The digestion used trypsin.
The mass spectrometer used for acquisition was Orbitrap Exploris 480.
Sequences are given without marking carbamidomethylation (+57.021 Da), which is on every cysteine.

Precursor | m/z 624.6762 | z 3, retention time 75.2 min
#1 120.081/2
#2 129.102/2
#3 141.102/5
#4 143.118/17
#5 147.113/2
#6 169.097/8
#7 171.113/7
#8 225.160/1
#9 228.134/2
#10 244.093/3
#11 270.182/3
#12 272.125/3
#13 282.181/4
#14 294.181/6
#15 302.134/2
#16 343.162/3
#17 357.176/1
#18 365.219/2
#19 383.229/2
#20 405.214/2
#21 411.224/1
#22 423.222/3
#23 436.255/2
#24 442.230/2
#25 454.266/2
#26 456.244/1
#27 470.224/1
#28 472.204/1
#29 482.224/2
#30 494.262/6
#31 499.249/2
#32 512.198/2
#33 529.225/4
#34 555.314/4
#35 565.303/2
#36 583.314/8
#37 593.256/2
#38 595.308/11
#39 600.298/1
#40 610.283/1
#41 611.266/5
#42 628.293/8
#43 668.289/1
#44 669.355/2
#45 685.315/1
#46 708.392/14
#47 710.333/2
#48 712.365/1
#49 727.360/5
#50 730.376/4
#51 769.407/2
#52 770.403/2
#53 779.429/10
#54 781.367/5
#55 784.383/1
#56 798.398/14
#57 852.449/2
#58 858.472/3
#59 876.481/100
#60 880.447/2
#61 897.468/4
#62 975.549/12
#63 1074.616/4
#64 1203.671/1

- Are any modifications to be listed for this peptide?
  Modifications to report: none.

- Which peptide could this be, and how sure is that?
  - GIVGDLNEVVPALTAEFK 99%

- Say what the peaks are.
  * 120.081 = imm(F)
* 129.102 = y(1)-H2O
* 141.102 = PA-CO internal
* 143.118 = a(2)
* 147.113 = y(1)
* 169.097 = PA internal
* 171.113 = b(2)
* 228.134 = LN internal
* 244.093 = NE internal
* 270.182 = b(3)
* 272.125 = VGD internal
* 282.181 = PAL internal
* 294.181 = y(2)
* 302.134 = TAE internal
* 343.162 = DLN internal
* 357.176 = LNE internal
* 383.229 = PALT internal
* 405.214 = y(3)-H2O
* 423.222 = y(3)
* 442.230 = b(5)
* 454.266 = PALTA internal
* 456.244 = LNEV internal
* 472.204 = DLNE internal
* 494.262 = y(4)
* 555.314 = b(6)
* 595.308 = y(5)
* 669.355 = b(7)
* 708.392 = y(6)
* 770.403 = a(8)
* 779.429 = y(7)
* 781.367 = b(8)-NH3
* 798.398 = b(8)
* 858.472 = y(8)-H2O
* 876.481 = y(8)
* 880.447 = b(9)-NH3
* 897.468 = b(9)
* 975.549 = y(9)
* 1074.616 = y(10)
* 1203.671 = y(11)